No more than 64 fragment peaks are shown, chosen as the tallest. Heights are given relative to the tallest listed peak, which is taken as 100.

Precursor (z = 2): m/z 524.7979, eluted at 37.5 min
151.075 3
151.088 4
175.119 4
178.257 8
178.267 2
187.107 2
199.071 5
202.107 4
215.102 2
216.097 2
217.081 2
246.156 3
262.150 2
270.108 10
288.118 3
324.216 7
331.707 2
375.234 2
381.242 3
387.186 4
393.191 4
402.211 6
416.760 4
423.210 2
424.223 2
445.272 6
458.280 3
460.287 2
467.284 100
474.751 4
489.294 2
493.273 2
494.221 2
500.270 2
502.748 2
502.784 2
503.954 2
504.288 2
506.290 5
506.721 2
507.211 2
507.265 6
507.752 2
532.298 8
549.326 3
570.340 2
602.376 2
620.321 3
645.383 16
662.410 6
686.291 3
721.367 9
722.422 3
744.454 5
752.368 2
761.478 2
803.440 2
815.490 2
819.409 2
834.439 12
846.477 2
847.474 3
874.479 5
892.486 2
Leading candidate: DTAVLFRAR [almost certain, 99%]
Monoisotopic mass: 1047.5825 Da
Cleavages seen: 7 of 8
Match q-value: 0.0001
Protein's organism: Homo sapiens
Peak assignments: 467.284 = y8++ | 645.383 = y5-NH3 | 270.108 = b3-H2O | 532.298 = y4-NH3 | 662.410 = y5 | 874.479 = b8 | 744.454 = y6-NH3 | 199.071 = b2-H2O | 416.760 = y7++ | 387.186 = b4 | 175.119 = y1 | 549.326 = y4 | 458.280 = y8-H2O++ | 288.118 = b3 | 381.242 = y6++ | 246.156 = y2 | 803.440 = b7 | 815.490 = y7-NH3 | 217.081 = b2 | 331.707 = y5++ | 846.477 = a8 | 500.270 = b5 | 761.478 = y6

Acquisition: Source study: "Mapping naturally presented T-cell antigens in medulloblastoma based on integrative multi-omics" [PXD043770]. The material is from Homo sapiens. Recorded for this sample: material: brain tumor tissue; clinical group: medulloblastoma; extract: HLA class I immunoprecipitation (W6/32). The spectra come from peptides that were not subjected to protease digestion. MS instrument: Orbitrap Fusion Lumos | fragmentation: CID.